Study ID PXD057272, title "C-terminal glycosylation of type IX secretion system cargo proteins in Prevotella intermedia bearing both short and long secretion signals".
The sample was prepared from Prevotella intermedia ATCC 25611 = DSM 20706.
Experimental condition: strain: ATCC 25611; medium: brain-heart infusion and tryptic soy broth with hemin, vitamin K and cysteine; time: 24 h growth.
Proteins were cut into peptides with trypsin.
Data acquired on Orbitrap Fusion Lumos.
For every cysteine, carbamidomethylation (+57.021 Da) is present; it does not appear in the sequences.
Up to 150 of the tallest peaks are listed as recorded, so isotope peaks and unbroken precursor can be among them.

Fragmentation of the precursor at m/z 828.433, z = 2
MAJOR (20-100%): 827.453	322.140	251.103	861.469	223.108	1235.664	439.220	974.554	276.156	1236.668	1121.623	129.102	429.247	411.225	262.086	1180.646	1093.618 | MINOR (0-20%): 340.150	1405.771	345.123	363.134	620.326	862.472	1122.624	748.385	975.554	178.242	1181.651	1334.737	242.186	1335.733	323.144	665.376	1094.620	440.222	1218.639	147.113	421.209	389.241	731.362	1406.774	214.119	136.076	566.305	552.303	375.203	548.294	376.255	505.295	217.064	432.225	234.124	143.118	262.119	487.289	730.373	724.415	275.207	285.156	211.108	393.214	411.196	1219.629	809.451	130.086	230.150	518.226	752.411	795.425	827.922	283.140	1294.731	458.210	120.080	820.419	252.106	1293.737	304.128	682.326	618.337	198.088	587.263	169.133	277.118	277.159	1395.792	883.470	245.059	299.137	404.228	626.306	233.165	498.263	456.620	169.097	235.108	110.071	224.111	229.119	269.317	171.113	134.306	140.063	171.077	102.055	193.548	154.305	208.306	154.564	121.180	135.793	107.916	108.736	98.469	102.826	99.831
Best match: M(+15.99)NTISPLAFVHPNAK
P(correct): 99%
Chemical formula: C74H118N20O21S
Monoisotopic mass: 1654.8501 Da
Intensity explained: 17%
Bond coverage: 8 of 14
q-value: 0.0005
Residues the ladder does not order: M1-N2, P6-F9, P12-A14
Ion assignments:
147.113	y1
429.247	y4
566.305	y5
665.376	y6
1093.618	y10
1180.646	y11
1293.737	y12
262.086	b2
363.134	b3
129.102	y1-H2O
130.086	y1-NH3
198.088	b2-CH4SO
245.059	b2-NH3
299.137	b3-CH4SO
345.123	b3-H2O
458.210	b4-H2O
110.071	imm(H)
120.080	imm(F)
1094.620	y10 13C
1181.651	y11 13C
1294.731	y12 13C